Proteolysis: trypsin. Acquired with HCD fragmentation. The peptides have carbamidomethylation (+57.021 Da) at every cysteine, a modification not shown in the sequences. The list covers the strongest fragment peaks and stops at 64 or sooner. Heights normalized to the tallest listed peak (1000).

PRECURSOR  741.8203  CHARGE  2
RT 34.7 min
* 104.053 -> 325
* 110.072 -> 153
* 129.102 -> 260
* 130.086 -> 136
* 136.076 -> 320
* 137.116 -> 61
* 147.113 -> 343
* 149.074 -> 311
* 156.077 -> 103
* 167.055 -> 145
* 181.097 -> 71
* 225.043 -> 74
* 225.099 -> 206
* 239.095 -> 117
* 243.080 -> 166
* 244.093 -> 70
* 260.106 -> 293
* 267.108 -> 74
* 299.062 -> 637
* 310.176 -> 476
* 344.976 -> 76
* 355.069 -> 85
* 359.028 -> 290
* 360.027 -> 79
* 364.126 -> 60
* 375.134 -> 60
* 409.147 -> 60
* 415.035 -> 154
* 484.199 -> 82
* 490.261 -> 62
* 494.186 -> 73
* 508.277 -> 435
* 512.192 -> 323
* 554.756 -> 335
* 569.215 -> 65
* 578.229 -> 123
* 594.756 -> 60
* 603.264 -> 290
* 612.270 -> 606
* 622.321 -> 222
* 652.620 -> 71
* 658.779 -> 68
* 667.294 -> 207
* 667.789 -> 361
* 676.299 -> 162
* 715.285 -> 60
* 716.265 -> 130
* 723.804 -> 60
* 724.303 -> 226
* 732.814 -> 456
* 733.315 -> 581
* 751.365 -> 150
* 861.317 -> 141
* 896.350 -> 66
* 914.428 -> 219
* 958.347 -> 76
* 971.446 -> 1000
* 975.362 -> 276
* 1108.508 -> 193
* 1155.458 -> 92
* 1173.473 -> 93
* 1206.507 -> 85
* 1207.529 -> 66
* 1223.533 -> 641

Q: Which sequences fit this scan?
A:
  MQN(+0.98)HGYENPTYK (99%)

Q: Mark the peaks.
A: y(1) +K 147.113, y(2) +Y 310.176, y(4) +PT 508.277, y(5) +N 622.321, y(6) +E 751.365, y(7) +Y 914.428, y(8) +G 971.446, y(9) +H 1108.508, y(9)²⁺ 554.756, y(10) +N(+0.98) 1223.533, y(10)²⁺ 612.270, y(11)²⁺ +Q 676.299, b(2) +MQ 260.106, b(3) +N(+0.98) 375.134, b(4) +H 512.192, b(5) +G 569.215, b(7) +YE 861.317, b(8) +N 975.362, b(10) +PT 1173.473, y(1)-H2O 129.102, y(1)-NH3 130.086, y(4)-H2O 490.261, y(10)-NH3 1206.507, y(10)-H2O²⁺ 603.264, y(11)-H2O²⁺ 667.294, y(11)-NH3²⁺ 667.789, b(2)-NH3 243.080, b(4)-H2O 494.186, b(10)-H2O 1155.458, b(10)-H2O²⁺ 578.229, a(4) 484.199, precursor-H2O²⁺ 732.814, QN(+0.98) internal 244.093, immonium M 104.053, immonium H 110.072, immonium Y 136.076, precursor-H2O²⁺ isotope 733.315

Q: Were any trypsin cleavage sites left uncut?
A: No missed sites.